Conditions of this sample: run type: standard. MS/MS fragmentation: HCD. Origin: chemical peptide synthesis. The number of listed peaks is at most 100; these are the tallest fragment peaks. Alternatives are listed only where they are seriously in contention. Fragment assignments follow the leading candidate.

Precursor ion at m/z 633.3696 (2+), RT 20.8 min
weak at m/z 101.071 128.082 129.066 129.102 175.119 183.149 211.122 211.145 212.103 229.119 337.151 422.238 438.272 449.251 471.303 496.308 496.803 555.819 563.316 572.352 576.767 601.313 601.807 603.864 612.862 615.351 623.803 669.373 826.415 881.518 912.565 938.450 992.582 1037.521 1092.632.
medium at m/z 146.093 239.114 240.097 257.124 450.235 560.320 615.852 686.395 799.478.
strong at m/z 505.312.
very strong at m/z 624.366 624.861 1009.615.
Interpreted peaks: 471.303 y4; 572.352 y5 +T; 686.395 y6 +N; 799.478 y7 +L; 912.565 y8 +L; 1009.615 y9 +P; 505.312 y9^2; 257.124 b2 +QQ; 560.320 b10^2; 129.102 y1-18; 669.373 y6-17; 992.582 y9-17; 496.308 y9-18^2; 496.803 y9-17^2; 239.114 b2-18; 240.097 b2-17; 337.151 b3-17; 449.251 b4-18; 450.235 b4-17; 563.316 b5-17; 101.071 a1; 624.366 prec-18^2; 624.861 prec-17^2; 183.149 PL-28 internal; 211.145 PL internal; 438.272 PLLN internal
Likeliest peptide: QQPLLNTPARK (secure, 99%)
Mods: none; Molecular formula: C55H96N18O16; Theoretical neutral mass: 1264.7252 Da; Mass error: -0.4 ppm; Bonds covered: 7 of 10